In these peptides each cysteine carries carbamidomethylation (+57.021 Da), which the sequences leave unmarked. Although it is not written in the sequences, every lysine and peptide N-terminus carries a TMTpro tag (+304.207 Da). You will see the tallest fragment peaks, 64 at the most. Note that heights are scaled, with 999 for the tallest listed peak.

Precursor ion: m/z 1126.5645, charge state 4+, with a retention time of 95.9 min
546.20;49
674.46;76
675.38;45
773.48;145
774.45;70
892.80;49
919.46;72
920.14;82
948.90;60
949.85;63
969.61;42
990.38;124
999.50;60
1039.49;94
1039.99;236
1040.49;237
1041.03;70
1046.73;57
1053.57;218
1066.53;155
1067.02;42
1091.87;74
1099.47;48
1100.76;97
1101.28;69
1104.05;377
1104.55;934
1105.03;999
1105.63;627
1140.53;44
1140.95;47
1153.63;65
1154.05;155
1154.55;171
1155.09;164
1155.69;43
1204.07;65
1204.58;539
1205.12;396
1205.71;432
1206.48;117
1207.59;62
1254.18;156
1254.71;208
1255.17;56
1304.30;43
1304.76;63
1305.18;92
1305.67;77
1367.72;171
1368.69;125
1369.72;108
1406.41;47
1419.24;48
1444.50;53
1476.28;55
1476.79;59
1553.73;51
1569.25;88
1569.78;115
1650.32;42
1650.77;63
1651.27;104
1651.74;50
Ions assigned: 1104.55 (y19 2+) | 1154.05 (y20 2+) | 1204.07 (y21 2+) | 1304.30 (y23 2+) | 1569.25 (y28 2+) | 1650.32 (y29 2+) | 1100.76 (y29 3+) | 546.20 (b2) | 674.46 (b3) | 773.48 (b4) | 990.38 (b6) | 1367.72 (b9) | 1553.73 (b11) | 1040.49 (y9-H2O or y28-H2O 3+) | 774.45 (b4 isotope) | 1368.69 (b9 isotope)
Possible sequences: {"LQQVGCDVYGQ[Deamidated]DDLTVTVPSWRPDLAEPNDLAEEVIR": "medium", "LQQVGCDVYGQDDLTVTVPSWRPDLAEPN[Deamidated]DLAEEVIR": "very low"}
Observed mass: 4502.229 Da

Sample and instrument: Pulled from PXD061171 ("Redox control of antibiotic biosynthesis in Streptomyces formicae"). The sample under study is from Streptomyces formicae. Conditions of this sample: material: whole-cell biomass; medium: SFM agar; time: 5 days growth. Protein digestion was performed with trypsin. These are CID spectra acquired on Orbitrap Eclipse. The fragment scans are low resolution (about ±0.5 m/z).